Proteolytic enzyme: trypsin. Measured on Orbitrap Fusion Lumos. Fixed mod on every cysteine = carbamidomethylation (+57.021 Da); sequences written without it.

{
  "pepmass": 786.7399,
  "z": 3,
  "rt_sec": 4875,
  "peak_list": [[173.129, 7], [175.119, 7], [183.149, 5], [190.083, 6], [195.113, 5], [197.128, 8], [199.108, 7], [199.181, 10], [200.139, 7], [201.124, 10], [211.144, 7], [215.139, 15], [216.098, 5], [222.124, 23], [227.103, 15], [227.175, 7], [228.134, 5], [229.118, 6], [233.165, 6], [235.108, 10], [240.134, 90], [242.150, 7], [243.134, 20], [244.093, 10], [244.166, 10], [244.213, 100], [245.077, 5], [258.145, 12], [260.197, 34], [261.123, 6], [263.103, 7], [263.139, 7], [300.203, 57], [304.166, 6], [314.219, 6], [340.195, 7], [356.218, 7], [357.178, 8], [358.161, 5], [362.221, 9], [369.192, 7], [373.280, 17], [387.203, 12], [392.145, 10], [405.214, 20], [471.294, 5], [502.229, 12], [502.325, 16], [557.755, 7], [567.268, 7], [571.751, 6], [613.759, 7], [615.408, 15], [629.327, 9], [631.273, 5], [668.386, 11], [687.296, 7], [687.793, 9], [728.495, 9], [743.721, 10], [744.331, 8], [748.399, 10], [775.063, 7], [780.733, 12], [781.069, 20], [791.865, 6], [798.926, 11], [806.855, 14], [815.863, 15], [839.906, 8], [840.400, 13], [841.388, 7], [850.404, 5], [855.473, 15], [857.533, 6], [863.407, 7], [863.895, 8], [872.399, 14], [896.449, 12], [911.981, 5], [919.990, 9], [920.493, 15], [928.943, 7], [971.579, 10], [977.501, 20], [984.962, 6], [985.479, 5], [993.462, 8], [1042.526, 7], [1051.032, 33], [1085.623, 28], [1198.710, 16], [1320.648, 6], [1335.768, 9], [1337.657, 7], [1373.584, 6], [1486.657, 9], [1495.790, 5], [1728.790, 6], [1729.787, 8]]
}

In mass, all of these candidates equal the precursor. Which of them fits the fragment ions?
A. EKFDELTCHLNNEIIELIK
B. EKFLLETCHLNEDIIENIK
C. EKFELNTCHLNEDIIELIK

A (EKFDELTCHLNNEIIELIK).

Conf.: high
Identified fragments:
mz,ion
260.197,y2
373.280,y3
502.325,y4
615.408,y5
728.495,y6
857.533,y7
971.579,y8
1085.623,y9
1198.710,y10
1335.768,y11
668.386,y11²⁺
1495.790,y12
748.399,y12²⁺
798.926,y13²⁺
855.473,y14²⁺
919.990,y15²⁺
977.501,y16²⁺
1051.032,y17²⁺
743.721,y18³⁺
258.145,b2
405.214,b3
863.407,b7
815.863,b13²⁺
872.399,b14²⁺
928.943,b15²⁺
993.462,b16²⁺
1042.526,y17-NH3²⁺
240.134,b2-H2O
387.203,b3-H2O
502.229,b4-H2O
631.273,b5-H2O
571.751,b9-H2O²⁺
806.855,b13-H2O²⁺
863.895,b14-NH3²⁺
984.962,b16-NH3²⁺
780.733,precursor-H2O³⁺
781.069,precursor-NH3³⁺
197.128,int(LT-H2O)
199.181,int(II-CO)
200.139,int(LN-CO)
215.139,int(LT)
216.098,int(NE-CO)
227.175,int(II)
228.134,int(LN)
235.108,int(FD-CO)
243.134,int(EL)
244.093,int(NE)
245.077,int(DE)
263.103,int(FD)
356.218,int(EII)
357.178,int(NEI)
358.161,int(DEL)
392.145,int(FDE)
920.493,y15²⁺ M+1